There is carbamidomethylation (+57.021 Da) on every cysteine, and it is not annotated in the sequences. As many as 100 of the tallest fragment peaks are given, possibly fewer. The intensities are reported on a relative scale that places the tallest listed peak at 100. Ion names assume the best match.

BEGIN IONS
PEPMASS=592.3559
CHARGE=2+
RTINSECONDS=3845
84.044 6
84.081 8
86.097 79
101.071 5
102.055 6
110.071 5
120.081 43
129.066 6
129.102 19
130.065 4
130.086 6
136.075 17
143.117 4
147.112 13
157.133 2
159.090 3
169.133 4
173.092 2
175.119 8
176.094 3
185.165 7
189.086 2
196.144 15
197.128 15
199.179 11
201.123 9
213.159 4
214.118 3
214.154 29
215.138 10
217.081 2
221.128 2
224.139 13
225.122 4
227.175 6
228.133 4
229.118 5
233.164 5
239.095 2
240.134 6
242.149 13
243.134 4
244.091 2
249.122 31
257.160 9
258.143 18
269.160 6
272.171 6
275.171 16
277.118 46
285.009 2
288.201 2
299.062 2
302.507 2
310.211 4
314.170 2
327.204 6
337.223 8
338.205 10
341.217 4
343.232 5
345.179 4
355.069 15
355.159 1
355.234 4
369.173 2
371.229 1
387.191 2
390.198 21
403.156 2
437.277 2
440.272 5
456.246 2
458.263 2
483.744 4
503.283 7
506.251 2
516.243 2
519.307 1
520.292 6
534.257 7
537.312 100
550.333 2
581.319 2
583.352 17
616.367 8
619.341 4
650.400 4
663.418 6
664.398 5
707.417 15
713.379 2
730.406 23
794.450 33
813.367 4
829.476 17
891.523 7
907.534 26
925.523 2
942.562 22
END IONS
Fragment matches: y1 +K (147.112), y2 +Q (275.171), y3 +D (390.198), y4 +I (503.283), y5 +L (616.367), y6 +N (730.406), y7 +V (829.476), y8 +I (942.562), b2 +QI (242.149), b3 +I (355.234), y1-H2O (129.102), y1-NH3 (130.086), y2-H2O (257.160), y2-NH3 (258.143), y6-NH3 (713.379), b2-H2O (224.139), b2-NH3 (225.122), b3-H2O (337.223), b3-NH3 (338.205), b4-NH3 (437.277), b5-H2O (550.333), b6-H2O (663.418), b6-NH3 (664.398), b8-H2O (891.523), a1 (101.071), a2 (214.154), precursor-H2O 2+ (583.352), int. IVN (327.204), int. NLI (341.217), int. NLID (456.246), immonium Q-NH3 (84.044), immonium K-NH3 (84.081), immonium L/I (86.097)
Matches:
1) QIIVNLIDQK (confidence 99%)
Error: +0.0 ppm
Bonds covered: 8 of 9
From protein: Phosphatidylinositol-3-phosphatase SAC1 (100122262, A0A7M7M838)
Residues: 304-313
Measured neutral mass: 1182.697 Da

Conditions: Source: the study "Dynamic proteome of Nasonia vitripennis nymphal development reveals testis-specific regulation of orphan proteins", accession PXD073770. The biological material was derived from Nasonia vitripennis. Proteolytic enzyme: trypsin. The mass spectrometer used for acquisition was Q Exactive HF.